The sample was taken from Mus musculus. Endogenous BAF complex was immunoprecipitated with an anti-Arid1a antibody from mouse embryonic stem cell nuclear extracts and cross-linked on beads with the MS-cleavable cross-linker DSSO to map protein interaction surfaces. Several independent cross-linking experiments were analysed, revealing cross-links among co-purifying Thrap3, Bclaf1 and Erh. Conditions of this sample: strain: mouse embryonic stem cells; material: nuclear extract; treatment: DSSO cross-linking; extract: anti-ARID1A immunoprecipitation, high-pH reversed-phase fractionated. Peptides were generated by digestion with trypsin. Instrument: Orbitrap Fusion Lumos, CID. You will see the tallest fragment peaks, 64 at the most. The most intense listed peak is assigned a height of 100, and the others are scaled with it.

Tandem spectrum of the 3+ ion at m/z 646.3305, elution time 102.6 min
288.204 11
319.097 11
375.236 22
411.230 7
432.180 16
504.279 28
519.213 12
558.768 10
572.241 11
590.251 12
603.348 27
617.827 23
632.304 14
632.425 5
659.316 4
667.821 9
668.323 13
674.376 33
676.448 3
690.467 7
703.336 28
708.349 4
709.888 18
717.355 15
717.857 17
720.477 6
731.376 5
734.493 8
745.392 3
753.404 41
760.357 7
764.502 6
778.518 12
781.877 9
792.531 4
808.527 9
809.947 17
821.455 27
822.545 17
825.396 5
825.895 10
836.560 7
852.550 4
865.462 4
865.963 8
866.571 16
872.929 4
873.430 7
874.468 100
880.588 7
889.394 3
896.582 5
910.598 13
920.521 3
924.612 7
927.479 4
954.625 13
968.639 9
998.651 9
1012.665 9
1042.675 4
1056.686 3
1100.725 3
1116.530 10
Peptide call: [Acetyl]-M[Oxidation]ELSAIGEQVFAVESIR
Match probability: 99%
Elemental formula: C84H137N21O29S
Monoisotopic mass: 1935.9612 Da
Share of listed intensity explained: 56%
Backbone bonds with an ion: 14 of 16
Explained peaks:
288.204 y2+
319.097 b2+
375.236 y3+
411.230 y7++
432.180 b3+
504.279 y4+
519.213 b4+
572.241 b5-H2O+
590.251 b5+
603.348 y5+
617.827 y11++
703.336 b6+
709.888 y13++
753.404 y14++
760.357 b7+
809.947 y15++
821.455 y7+
825.396 b8-CH4SO+
865.462 y16-H2O++
874.468 y16++
889.394 b8+
920.521 y8+
1116.530 b10+